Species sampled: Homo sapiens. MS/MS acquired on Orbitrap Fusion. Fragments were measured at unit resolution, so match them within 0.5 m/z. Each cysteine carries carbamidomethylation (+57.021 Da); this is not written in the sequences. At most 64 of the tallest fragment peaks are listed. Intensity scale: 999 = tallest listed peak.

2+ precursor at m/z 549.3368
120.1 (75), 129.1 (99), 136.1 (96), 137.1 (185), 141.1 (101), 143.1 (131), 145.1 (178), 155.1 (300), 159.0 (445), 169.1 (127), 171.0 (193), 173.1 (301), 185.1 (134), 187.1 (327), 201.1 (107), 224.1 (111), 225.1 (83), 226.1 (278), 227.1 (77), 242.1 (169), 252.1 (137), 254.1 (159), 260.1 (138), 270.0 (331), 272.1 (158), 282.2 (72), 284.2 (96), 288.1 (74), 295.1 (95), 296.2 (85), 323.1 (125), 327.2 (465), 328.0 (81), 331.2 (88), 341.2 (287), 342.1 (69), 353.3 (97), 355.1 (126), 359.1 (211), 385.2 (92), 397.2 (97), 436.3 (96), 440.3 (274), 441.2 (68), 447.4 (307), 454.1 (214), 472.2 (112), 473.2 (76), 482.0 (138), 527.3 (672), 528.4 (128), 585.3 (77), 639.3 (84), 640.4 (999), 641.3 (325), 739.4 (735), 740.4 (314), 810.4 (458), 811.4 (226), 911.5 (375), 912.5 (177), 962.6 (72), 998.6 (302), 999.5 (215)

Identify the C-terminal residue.
The residue is lysine (K).

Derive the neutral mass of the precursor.
(m/z − 1.00728) × 2 = 1096.659 Da.

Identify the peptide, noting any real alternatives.
VSTAVLSITAK[+8.0142] (very high, 99%)

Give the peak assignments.
640.4 -> y6, 739.4 -> y7, 527.3 -> y5, 327.2 -> y3, 810.4 -> y8, 159.0 -> a2, 911.5 -> y9, 270.0 -> b3-H2O, 187.1 -> b2, 641.3 -> y6 M+1, 740.4 -> y7 M+1, 998.6 -> y10, 155.1 -> y1, 341.2 -> b4-H2O, 226.1 -> y2, 440.3 -> y4, 811.4 -> y8 M+1, 999.5 -> y10 M+1, 359.1 -> b4, 137.1 -> y1-H2O, 912.5 -> y9 M+1, 260.1 -> a3, 528.4 -> y5 M+1, 169.1 -> b2-H2O, 331.2 -> a4, 288.1 -> b3

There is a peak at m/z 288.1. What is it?
At m/z 288.1: b3, corresponding to the first 3 residues (VST), charge 1+.